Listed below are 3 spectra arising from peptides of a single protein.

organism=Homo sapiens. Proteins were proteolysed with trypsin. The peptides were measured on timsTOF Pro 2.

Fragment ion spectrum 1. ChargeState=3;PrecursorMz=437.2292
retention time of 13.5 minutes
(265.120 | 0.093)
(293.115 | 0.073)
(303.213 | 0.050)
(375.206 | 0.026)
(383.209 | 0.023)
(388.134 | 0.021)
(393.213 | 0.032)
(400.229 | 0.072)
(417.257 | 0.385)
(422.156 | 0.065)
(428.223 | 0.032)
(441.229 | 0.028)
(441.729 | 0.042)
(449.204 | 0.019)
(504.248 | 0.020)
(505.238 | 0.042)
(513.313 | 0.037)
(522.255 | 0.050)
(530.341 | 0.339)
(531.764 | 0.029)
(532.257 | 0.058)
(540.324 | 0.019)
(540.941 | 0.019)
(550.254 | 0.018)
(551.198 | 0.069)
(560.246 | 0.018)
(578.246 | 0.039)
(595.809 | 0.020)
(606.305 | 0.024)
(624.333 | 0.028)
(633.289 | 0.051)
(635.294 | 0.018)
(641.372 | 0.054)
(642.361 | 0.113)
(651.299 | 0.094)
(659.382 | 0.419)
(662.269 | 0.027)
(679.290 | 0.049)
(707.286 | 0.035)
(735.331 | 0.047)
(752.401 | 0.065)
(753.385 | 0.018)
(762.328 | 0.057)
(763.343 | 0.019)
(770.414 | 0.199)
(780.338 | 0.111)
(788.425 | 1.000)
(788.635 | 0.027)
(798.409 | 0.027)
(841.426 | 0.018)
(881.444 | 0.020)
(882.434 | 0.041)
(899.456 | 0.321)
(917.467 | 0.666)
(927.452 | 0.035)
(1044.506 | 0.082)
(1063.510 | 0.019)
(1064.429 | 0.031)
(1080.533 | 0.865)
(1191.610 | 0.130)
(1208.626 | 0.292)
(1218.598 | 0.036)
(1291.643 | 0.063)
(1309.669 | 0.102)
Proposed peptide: TKYEEEINKR [0.99]
Fragment annotation:
265.120 YE-CO internal
293.115 YE internal
303.213 y2
375.206 b3-H2O
388.134 EEE internal
393.213 b3
400.229 y3-NH3
417.257 y3
422.156 YEE internal
504.248 b4-H2O
513.313 y4-NH3
522.255 b4
530.341 y4
531.764 y8-H2O(2+)
532.257 y8-NH3(2+)
550.254 KYEE internal
551.198 YEEE internal
595.809 y9-H2O(2+)
633.289 b5-H2O
641.372 y5-H2O
642.361 y5-NH3
651.299 b5
659.382 y5
762.328 b6-H2O
770.414 y6-H2O
780.338 b6
788.425 y6
899.456 y7-H2O
917.467 y7
1063.510 y8-NH3
1080.533 y8
1191.610 y9-NH3
1208.626 y9
1309.669 p

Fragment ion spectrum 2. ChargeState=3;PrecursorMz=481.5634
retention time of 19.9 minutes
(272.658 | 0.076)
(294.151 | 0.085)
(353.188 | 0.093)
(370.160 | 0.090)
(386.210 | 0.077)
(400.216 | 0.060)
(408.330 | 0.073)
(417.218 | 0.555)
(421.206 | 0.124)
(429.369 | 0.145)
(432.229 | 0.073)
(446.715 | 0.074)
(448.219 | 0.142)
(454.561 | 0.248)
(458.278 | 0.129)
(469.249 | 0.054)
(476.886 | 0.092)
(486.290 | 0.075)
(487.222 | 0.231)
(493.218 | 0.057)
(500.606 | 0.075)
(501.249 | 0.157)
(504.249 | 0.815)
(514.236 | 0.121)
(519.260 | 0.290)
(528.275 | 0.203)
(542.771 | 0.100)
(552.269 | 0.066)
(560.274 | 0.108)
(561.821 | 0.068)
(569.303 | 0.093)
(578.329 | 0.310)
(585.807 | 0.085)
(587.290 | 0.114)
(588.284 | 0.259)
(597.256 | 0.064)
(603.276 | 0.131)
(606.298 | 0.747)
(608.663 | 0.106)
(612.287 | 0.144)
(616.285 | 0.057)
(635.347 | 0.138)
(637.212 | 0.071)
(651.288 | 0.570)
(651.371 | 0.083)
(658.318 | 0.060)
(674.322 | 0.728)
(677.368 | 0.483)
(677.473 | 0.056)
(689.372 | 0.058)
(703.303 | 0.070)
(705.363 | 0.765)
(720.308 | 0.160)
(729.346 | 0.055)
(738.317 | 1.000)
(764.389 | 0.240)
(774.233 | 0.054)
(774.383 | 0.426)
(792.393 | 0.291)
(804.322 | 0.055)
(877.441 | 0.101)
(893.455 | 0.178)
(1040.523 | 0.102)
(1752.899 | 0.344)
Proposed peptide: RGAFSSVSM(+15.99)SGGAGR [0.99]
Fragment annotation:
353.188 b7(2+)
417.218 y5
421.206 FSSV internal
432.229 b4
487.222 y6-NH3
501.249 b5-H2O
504.249 y6
519.260 b5
587.290 y7-CH4SO
588.284 b6-H2O
606.298 b6
651.288 y7
674.322 y8-CH4SO
677.368 a7
705.363 b7
720.308 y8-H2O
738.317 y8
774.383 b8-H2O
792.393 b8

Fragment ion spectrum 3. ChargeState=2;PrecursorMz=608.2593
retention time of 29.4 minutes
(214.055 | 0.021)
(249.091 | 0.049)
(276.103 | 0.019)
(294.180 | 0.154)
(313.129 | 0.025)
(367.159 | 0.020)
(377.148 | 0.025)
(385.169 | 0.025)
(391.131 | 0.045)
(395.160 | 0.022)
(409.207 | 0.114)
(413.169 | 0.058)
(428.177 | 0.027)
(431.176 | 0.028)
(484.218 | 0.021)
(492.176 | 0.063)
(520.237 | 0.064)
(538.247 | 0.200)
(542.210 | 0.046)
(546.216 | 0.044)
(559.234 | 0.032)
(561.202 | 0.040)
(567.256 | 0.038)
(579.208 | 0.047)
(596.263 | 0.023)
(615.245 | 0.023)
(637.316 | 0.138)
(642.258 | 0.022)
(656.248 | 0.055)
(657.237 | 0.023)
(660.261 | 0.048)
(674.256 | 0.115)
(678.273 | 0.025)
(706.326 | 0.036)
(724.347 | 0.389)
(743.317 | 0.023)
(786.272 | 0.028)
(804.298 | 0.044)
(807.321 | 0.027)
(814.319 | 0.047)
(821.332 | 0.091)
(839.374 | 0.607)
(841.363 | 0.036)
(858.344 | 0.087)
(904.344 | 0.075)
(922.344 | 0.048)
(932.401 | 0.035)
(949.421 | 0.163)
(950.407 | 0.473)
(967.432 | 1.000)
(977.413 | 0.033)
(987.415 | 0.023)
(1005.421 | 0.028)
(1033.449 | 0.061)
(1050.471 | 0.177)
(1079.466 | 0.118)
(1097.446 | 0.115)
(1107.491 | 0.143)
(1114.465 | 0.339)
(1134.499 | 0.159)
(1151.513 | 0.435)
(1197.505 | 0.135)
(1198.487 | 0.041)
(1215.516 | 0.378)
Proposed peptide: TM(+15.99)QDSVEDFK [0.99]
Fragment annotation:
249.091 b2
294.180 y2
377.148 b3
409.207 y3
428.177 b4-CH4SO
431.176 DSVE internal
484.218 y8(2+)
492.176 b4
520.237 y4-H2O
538.247 y4
561.202 b5-H2O
579.208 b5
637.316 y5
660.261 b6-H2O
678.273 b6
724.347 y6
743.317 b7-CH4SO
807.321 b7
839.374 y7
858.344 b8-CH4SO
922.344 b8
949.421 y8-H2O
950.407 y8-NH3
967.432 y8
1050.471 y9-CH4SO
1097.446 y9-NH3
1114.465 y9
1215.516 p

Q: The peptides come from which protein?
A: Keratin, type II cytoskeletal 4 (KRT4, P19013).

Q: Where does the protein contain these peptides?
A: RGAFSSVSMSGGAGR (27-41), TMQDSVEDFK (215-224), TKYEEEINKR (225-234).

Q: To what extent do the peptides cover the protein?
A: A total of 35 of 520 residues (7%).